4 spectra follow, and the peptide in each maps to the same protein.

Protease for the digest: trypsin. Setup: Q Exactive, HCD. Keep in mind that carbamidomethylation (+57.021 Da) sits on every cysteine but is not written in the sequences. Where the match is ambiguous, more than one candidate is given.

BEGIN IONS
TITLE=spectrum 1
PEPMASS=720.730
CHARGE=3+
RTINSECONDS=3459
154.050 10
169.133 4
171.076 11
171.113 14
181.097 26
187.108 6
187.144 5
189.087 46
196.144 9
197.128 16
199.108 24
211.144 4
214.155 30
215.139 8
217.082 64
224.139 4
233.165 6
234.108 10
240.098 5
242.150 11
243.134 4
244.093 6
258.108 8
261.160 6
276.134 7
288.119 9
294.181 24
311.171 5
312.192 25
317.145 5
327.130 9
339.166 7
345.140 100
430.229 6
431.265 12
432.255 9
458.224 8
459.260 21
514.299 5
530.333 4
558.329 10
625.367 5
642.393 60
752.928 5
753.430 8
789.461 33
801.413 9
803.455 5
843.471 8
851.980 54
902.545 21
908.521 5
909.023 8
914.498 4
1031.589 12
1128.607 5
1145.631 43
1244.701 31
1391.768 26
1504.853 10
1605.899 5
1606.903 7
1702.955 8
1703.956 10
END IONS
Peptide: SEQIPTLFVNELFPIREK
Match confidence: 0.99
Ion assignments:
ion	m/z
int(PT-CO)	171.113
int(PT-H2O)	181.097
int(TL-CO)	187.144
a(2)	189.087
int(TL-H2O)	197.128
int(PT)	199.108
int(IP)	211.144
int(QI-CO)	214.155
int(TL)	215.139
b(2)	217.082
int(LF-CO)	233.165
int(EQ-H2O)	240.098
int(QI)	242.150
int(EL)	243.134
int(NE)	244.093
int(EQ)	258.108
int(LF)	261.160
int(IPT-H2O)	294.181
int(IPT)	312.192
a(3)	317.145
b(3)-H2O	327.130
b(3)	345.140
a(4)	430.229
y(3)	432.255
b(4)	458.224
int(PTLF)	459.260
int(PTLFV)	558.329
y(5)-NH3	625.367
y(5)	642.393
y(12)^2+	752.928
y(12)^2+ M+1	753.430
y(6)	789.461
y(13)^2+	803.455
y(14)-NH3^2+	843.471
y(14)^2+	851.980
y(7)	902.545
y(15)^2+	908.521
y(15)^2+ M+1	909.023
y(8)	1031.589
y(9)-NH3	1128.607
y(9)	1145.631
y(10)	1244.701
y(11)	1391.768
y(12)	1504.853
y(13)	1605.899
y(13) M+1	1606.903
y(14)	1702.955
y(14) M+1	1703.956

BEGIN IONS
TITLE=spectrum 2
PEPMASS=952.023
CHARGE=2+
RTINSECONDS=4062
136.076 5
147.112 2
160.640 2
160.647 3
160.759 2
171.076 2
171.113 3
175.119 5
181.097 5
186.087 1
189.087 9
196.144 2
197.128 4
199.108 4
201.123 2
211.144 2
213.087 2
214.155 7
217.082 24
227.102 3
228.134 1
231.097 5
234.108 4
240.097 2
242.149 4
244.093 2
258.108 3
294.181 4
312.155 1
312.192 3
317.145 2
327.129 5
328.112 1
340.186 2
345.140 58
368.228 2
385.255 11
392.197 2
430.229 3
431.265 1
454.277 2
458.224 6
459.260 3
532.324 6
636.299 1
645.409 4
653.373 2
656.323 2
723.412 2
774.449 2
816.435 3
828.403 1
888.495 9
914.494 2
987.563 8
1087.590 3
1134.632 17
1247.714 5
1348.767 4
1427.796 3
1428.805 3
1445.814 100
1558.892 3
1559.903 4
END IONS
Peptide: SEQIPTLFVNELFPIR
Match confidence: 0.99
Ion assignments:
ion	m/z
int(PT-CO)	171.113
y(1)	175.119
int(PT-H2O)	181.097
a(2)	189.087
int(PT)	199.108
int(IP)	211.144
int(QI-CO)	214.155
b(2)	217.082
int(EQ-H2O)	240.097
int(QI)	242.149
int(NE)	244.093
int(EQ)	258.108
int(IPT-H2O)	294.181
int(IPT)	312.192
a(3)	317.145
b(3)-H2O	327.129
b(3)-NH3	328.112
b(3)	345.140
y(3)-NH3	368.228
y(3)	385.255
a(4)	430.229
b(4)	458.224
int(PTLF)	459.260
y(4)	532.324
y(5)	645.409
b(6)	656.323
y(12)^2+	723.412
y(6)	774.449
y(7)	888.495
y(8)	987.563
y(9)	1134.632
y(10)	1247.714
y(11)	1348.767
y(12)-H2O	1427.796
y(12)-H2O M+1	1428.805
y(12)	1445.814
y(13)	1558.892
y(13) M+1	1559.903

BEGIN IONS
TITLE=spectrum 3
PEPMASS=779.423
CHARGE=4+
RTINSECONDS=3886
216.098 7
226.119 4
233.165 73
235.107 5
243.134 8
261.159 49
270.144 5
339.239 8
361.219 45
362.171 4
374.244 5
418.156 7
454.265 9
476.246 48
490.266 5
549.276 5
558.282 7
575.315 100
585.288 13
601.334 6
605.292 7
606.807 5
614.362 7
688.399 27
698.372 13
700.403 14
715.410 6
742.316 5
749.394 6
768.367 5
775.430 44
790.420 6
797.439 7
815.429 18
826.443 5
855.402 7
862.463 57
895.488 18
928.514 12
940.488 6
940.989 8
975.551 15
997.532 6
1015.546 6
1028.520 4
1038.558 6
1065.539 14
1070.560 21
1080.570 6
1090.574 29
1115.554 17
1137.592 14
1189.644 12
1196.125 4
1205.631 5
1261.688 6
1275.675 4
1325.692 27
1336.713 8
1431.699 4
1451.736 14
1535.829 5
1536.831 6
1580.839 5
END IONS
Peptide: FLIELM[Oxidation]HQSPIPIKDFVDISSIVDSVR
Match confidence: 0.99
Ion assignments:
ion	m/z
int(QS)	216.098
a(2)	233.165
int(IE)	243.134
b(2)	261.159
int(PIK)	339.239
y(3)	361.219
int(DFV)	362.171
b(3)	374.244
int(PIKD)	454.265
y(4)	476.246
int(KDFV)	490.266
b(9)-H2O^2+	549.276
b(9)^2+	558.282
y(5)	575.315
int(PIKDF)	601.334
b(10)^2+	606.807
y(6)	688.399
int(PIKDFV)	700.403
y(7)	775.430
y(14)^2+	790.420
y(8)	862.463
y(16)^2+	895.488
y(9)	975.551
b(8)	1028.520
b(18)^2+	1070.560
y(10)	1090.574
b(9)	1115.554
y(11)	1189.644
b(21)-NH3^2+	1205.631
b(11)-CH4SO	1261.688
b(11)	1325.692
y(12)	1336.713
y(13)	1451.736
b(13)	1535.829
b(13) M+1	1536.831

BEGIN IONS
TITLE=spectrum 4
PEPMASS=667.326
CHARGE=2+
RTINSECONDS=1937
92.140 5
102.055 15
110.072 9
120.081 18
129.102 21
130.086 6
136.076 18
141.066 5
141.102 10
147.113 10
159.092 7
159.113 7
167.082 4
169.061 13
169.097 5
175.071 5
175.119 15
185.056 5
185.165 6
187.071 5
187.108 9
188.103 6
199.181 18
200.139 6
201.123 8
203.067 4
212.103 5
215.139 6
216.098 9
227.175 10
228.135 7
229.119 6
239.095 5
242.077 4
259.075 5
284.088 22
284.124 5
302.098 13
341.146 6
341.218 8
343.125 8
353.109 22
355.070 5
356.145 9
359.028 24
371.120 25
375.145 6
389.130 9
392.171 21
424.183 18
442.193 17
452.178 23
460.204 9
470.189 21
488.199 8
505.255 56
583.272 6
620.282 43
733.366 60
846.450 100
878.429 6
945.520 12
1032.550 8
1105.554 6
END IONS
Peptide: EGDSVIIDIGCR
Match confidence: 0.99
Ion assignments:
ion	m/z
a(1)	102.055
int(SV-CO)	159.113
b(2)-H2O	169.061
int(SV-H2O)	169.097
int(DS-CO)	175.071
y(1)	175.119
int(DS-H2O)	185.056
b(2)	187.071
int(SV)	187.108
int(II-CO)	199.181
int(ID-CO)	201.123
int(DS)	203.067
int(II)	227.175
int(ID)	229.119
b(3)-H2O	284.088
b(3)	302.098
b(4)-H2O	371.120
y(3)-NH3	375.145
b(4)	389.130
y(3)	392.171
a(5)	460.204
b(5)-H2O	470.189
b(5)	488.199
y(4)	505.255
b(6)-H2O	583.272
y(5)	620.282
y(6)	733.366
y(7)	846.450
y(8)	945.520
y(9)	1032.550

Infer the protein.
Proline dipeptidase (pepQ, B5Y692, Coprothermobacter proteolyticus).

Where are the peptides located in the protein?
SEQIPTLFVNELFPIR (50-65), SEQIPTLFVNELFPIREK (50-67), FLIELMHQSPIPIKDFVDISSIVDSVR (105-131), EGDSVIIDIGCR (212-223).

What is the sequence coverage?
The peptides cover 57 of the 361 residues, i.e. 16%.